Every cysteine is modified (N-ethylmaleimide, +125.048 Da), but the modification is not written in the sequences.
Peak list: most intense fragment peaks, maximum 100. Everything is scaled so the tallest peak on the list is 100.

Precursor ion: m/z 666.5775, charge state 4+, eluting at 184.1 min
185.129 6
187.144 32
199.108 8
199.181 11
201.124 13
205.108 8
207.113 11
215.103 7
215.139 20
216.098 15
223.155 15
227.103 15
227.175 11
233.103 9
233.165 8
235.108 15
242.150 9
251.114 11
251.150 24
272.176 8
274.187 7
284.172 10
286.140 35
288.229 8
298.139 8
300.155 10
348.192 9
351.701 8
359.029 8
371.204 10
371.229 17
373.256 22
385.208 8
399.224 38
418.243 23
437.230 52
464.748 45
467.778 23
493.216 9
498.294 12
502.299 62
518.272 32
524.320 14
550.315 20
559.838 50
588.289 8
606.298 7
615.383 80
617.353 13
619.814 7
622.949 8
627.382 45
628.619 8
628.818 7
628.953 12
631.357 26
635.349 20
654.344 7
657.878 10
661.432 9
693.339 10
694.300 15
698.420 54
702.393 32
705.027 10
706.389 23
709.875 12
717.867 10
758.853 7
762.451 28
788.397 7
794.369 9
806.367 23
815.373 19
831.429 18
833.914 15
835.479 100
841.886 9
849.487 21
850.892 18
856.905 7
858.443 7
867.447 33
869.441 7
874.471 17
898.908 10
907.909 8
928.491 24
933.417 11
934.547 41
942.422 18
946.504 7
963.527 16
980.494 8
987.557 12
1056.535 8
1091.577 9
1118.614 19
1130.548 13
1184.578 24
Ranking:
1) [Acetyl]-AHNGALPRPWNEEDANSFLEVVR | 65%
Observed mass: 2662.281 Da
Fragment matches:
mz,ion
615.383,y5
502.299,y4
762.451,y6
806.367,b14-H2O²⁺
373.256,y3
849.487,y7
815.373,b14²⁺
942.422,b17-H2O²⁺
850.892,b15²⁺
963.527,y8
251.114,b2
898.908,b16-H2O²⁺
693.339,b12²⁺
233.103,b2-H2O
841.886,b15-H2O²⁺
493.216,b5
242.150,internal GAL
348.192,internal SFL
907.909,b16²⁺
588.289,b6-H2O
606.298,b6
274.187,y2
619.814,b11-H2O²⁺
628.818,b11²⁺
946.504,y8-NH3

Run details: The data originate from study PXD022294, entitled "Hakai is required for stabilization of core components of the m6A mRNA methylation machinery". The origin of the sample is Drosophila melanogaster. Proteins were cut into peptides with trypsin. Peptides were fragmented with HCD and the spectra were recorded on Q Exactive Plus.